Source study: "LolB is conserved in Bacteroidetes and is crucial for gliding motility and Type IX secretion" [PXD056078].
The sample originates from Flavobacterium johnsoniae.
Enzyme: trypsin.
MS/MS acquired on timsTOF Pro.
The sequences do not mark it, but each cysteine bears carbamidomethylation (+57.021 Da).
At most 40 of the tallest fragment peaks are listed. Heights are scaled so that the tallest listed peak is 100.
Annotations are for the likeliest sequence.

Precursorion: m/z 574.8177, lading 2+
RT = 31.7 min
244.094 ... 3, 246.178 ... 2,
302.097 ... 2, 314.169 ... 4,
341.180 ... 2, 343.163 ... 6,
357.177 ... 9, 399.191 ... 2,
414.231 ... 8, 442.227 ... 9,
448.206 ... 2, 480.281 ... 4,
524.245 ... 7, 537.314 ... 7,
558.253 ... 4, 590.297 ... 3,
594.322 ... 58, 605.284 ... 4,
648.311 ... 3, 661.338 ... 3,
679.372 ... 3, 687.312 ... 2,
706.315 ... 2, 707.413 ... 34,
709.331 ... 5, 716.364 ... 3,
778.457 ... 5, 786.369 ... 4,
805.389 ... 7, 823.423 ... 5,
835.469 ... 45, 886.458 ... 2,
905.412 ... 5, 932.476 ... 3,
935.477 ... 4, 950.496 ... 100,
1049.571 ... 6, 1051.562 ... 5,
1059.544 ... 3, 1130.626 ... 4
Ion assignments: y2 = 246.178 | y4 = 480.281 | y6 = 594.322 | y7 = 707.413 | y8 = 778.457 | y9 = 835.469 | y10 = 950.496 | y11 = 1049.571 | b3 = 314.169 | b5 = 442.227 | y10-H2O = 932.476 | internal-DGA = 244.094 | internal-VDGA = 343.163 | internal-DGAL = 357.177
ID: VVDGALGGSFVK, very strong
Molecular formula: C52H85N13O16
Calculated monoisotopic mass: 1147.6237 Da
Share of listed intensity explained: 74%
Cleavages seen: 8 of 11
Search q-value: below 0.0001
Neutral mass: 1147.621 Da
Residues whose order the peaks leave open: S9-F10, V11-K12